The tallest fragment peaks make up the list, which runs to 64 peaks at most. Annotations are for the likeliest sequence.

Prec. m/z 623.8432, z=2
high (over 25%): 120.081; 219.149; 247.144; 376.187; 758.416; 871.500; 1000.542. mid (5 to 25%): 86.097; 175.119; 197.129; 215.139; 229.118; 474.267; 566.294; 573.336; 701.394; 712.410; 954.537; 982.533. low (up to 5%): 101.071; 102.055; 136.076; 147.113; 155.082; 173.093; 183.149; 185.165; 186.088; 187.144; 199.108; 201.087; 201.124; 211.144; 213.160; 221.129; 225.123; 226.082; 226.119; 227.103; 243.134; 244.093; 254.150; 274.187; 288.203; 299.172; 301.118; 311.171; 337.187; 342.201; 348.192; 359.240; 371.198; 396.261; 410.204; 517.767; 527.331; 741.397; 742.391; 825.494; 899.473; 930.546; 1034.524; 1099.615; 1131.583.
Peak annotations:
175.119 y1
288.203 y2
359.240 y3
474.267 y4
573.336 y5
701.394 y6
758.416 y7
871.500 y8
1000.542 y9
1099.615 y10
247.144 b2
376.187 b3
741.397 y7-NH3
371.198 y7-NH3^2
982.533 y9-H2O
219.149 a2
348.192 a3
186.088 int GQ
201.124 int VE-CO
215.139 int EL-CO
225.123 int EL-H2O
229.118 int VE
243.134 int EL
299.172 int LGQ
342.201 int VEL
86.097 imm(L/I)
101.071 imm(Q)
102.055 imm(E)
120.081 imm(F)
Best candidate: FVELGQVS(fo)AIR
Reliability: 0.90
Close rivals: nothing close
Precursor error: +0.1 ppm; Source protein: Phycobiliprotein ApcE (apcE, Q55544); Protein positions: 691-701; Measured neutral mass: 1245.672 Da

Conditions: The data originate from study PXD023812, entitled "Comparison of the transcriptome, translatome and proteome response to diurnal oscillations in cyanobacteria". Sample organism: Synechocystis sp. PCC 6803 substr. GT-I. The sample: strain: PCC 6803 substrain GT-I; material: cells; medium: BG-11; setting: turbidostat photobioreactor, artificial day-night light regime, 7% CO2. The proteins underwent trypsin digestion. The peptide ions were fragmented by HCD; the mass spectrometer was Q Exactive HF.